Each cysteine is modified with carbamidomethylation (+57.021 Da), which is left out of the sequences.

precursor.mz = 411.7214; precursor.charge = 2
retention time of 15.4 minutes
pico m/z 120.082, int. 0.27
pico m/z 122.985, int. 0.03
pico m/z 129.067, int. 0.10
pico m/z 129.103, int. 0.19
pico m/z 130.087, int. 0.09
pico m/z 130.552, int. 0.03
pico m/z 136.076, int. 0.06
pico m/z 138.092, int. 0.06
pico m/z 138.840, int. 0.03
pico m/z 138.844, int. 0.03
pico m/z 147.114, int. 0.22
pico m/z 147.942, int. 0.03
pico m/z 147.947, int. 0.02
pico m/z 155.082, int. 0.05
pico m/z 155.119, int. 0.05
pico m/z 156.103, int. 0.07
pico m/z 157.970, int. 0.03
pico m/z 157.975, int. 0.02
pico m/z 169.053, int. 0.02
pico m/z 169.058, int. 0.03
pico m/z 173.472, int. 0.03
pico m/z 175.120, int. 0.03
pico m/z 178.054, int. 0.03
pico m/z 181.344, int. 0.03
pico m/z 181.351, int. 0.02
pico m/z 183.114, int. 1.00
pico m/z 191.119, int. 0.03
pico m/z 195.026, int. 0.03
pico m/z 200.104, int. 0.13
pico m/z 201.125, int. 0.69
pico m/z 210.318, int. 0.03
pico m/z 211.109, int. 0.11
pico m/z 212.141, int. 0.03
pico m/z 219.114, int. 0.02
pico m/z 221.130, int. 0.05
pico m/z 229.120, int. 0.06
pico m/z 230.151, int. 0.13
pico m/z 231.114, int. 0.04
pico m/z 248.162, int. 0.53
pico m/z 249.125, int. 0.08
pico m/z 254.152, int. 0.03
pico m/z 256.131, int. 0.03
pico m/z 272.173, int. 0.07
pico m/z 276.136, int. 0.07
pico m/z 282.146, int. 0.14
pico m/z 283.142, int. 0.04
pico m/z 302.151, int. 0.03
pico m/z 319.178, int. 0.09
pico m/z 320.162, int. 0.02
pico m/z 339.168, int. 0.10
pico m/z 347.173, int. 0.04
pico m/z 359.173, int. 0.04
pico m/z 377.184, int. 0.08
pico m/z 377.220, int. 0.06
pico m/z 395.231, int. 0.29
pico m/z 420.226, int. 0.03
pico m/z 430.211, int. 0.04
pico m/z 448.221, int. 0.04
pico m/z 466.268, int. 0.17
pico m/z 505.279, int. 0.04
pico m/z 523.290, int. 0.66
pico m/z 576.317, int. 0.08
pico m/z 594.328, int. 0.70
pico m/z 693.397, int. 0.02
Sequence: EVAGAFTK
Match probability: 99%
Formula: C37H59N9O12 | Calculated monoisotopic mass: 821.4283 Da | Explained intensity: 71% | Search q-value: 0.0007 | Organism: Kuenenia stuttgartiensis | Neutral mass: 821.428 Da | Residues the ladder does not order: none
Labelled peaks:
pico m/z 120.082, int. 0.27 "F immonium"
pico m/z 122.985, int. 0.03 "n/a"
pico m/z 129.067, int. 0.10 "internal-AG"
pico m/z 129.103, int. 0.19 "y1-H2O"
pico m/z 130.087, int. 0.09 "y1-NH3"
pico m/z 130.552, int. 0.03 "n/a"
pico m/z 136.076, int. 0.06 "n/a"
pico m/z 138.092, int. 0.06 "n/a"
pico m/z 138.840, int. 0.03 "n/a"
pico m/z 138.844, int. 0.03 "n/a"
pico m/z 147.114, int. 0.22 "y1"
pico m/z 147.942, int. 0.03 "n/a"
pico m/z 147.947, int. 0.02 "n/a"
pico m/z 155.082, int. 0.05 "n/a"
pico m/z 155.119, int. 0.05 "n/a"
pico m/z 156.103, int. 0.07 "n/a"
pico m/z 157.970, int. 0.03 "n/a"
pico m/z 157.975, int. 0.02 "n/a"
pico m/z 169.053, int. 0.02 "n/a"
pico m/z 169.058, int. 0.03 "n/a"
pico m/z 173.472, int. 0.03 "n/a"
pico m/z 175.120, int. 0.03 "n/a"
pico m/z 178.054, int. 0.03 "n/a"
pico m/z 181.344, int. 0.03 "n/a"
pico m/z 181.351, int. 0.02 "n/a"
pico m/z 183.114, int. 1.00 "n/a"
pico m/z 191.119, int. 0.03 "internal-AF-CO"
pico m/z 195.026, int. 0.03 "n/a"
pico m/z 200.104, int. 0.13 "internal-AGA"
pico m/z 201.125, int. 0.69 "a2"
pico m/z 210.318, int. 0.03 "n/a"
pico m/z 211.109, int. 0.11 "b2-H2O"
pico m/z 212.141, int. 0.03 "n/a"
pico m/z 219.114, int. 0.02 "internal-AF"
pico m/z 221.130, int. 0.05 "internal-FT-CO"
pico m/z 229.120, int. 0.06 "b2"
pico m/z 230.151, int. 0.13 "y2-H2O"
pico m/z 231.114, int. 0.04 "internal-FT-H2O"
pico m/z 248.162, int. 0.53 "y2"
pico m/z 249.125, int. 0.08 "internal-FT"
pico m/z 254.152, int. 0.03 "n/a"
pico m/z 256.131, int. 0.03 "n/a"
pico m/z 272.173, int. 0.07 "n/a"
pico m/z 276.136, int. 0.07 "internal-GAF"
pico m/z 282.146, int. 0.14 "b3-H2O"
pico m/z 283.142, int. 0.04 "n/a"
pico m/z 302.151, int. 0.03 "internal-AFT-H2O"
pico m/z 319.178, int. 0.09 "n/a"
pico m/z 320.162, int. 0.02 "internal-AFT"
pico m/z 339.168, int. 0.10 "b4-H2O"
pico m/z 347.173, int. 0.04 "internal-AGAF"
pico m/z 359.173, int. 0.04 "n/a"
pico m/z 377.184, int. 0.08 "internal-GAFT"
pico m/z 377.220, int. 0.06 "y3-H2O"
pico m/z 395.231, int. 0.29 "y3"
pico m/z 420.226, int. 0.03 "n/a"
pico m/z 430.211, int. 0.04 "n/a"
pico m/z 448.221, int. 0.04 "n/a"
pico m/z 466.268, int. 0.17 "y4"
pico m/z 505.279, int. 0.04 "y5-H2O"
pico m/z 523.290, int. 0.66 "y5"
pico m/z 576.317, int. 0.08 "y6-H2O"
pico m/z 594.328, int. 0.70 "y6"
pico m/z 693.397, int. 0.02 "y7"

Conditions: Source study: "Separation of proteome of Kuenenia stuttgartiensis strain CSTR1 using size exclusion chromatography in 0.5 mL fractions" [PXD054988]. Organism: Candidatus Kuenenia stuttgartensis. Sample conditions: run type: fraction series; strain: CSTR1; material: cell extract; extract: size exclusion fraction F18 (0.5 mL); fraction: F18. Proteolysis was carried out with trypsin. Instrument: Orbitrap Fusion (fragmentation by HCD).